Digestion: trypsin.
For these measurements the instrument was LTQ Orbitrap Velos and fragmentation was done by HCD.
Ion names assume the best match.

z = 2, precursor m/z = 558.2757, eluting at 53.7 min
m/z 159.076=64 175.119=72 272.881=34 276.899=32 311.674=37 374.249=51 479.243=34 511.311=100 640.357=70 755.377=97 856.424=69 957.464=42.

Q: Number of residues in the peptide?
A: Length: 10 residues.

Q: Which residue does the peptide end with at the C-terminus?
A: Arginine (R).

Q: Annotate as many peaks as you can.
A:
175.119  y1
374.249  y3
511.311  y4
640.357  y5
755.377  y6
856.424  y7
957.464  y8
479.243  y8(2+)
159.076  b2
311.674  y5-H2O(2+)

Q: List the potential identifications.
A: TGTTDEHAKR (99%)

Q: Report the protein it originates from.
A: DUF3209 family protein (FQA18_08820, A0A558GB54), residues 17 to 26; number of other genes with the same peptide: 1.